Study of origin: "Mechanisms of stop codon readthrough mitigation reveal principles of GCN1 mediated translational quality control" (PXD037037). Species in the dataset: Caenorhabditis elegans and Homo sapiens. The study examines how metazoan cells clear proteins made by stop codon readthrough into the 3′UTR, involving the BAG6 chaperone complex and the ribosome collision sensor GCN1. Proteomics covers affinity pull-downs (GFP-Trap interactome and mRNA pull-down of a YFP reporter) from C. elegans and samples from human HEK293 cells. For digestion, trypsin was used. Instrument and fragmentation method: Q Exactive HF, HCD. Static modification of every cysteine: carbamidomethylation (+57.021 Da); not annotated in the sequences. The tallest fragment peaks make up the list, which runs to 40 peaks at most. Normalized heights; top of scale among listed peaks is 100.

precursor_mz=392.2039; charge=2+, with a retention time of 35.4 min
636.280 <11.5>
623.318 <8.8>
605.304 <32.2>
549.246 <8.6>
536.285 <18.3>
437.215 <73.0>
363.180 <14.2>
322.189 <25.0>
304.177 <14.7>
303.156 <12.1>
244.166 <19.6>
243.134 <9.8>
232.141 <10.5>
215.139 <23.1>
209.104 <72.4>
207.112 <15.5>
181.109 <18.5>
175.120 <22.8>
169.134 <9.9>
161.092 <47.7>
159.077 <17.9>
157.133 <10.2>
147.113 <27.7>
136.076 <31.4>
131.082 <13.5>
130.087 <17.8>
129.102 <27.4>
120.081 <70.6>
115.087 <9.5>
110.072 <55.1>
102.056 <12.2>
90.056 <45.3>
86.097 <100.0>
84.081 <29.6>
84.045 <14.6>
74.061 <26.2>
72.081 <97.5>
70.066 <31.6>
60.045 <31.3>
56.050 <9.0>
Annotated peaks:
mz,ion
86.097,L/I immonium
72.081,V immonium
437.215,b4
209.104,b2
110.072,H immonium
161.092,y2
90.056,y1
605.304,b6-H2O
60.045,S immonium
322.189,b3
181.109,a2
536.285,b5
159.077,internal-SA
304.177,b3-H2O
131.082,internal-SA-CO
303.156,b6-H2O 2+
623.318,b6
Top hit: HAIDVSAA
Match confidence: high
PTMs: none
Calculated monoisotopic mass: 782.3923 Da
Backbone bonds with an ion: 6 of 7
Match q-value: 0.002
Organism: Caenorhabditis elegans
Precursor neutral mass: 782.393 Da
Specificity: one end was not made by the enzyme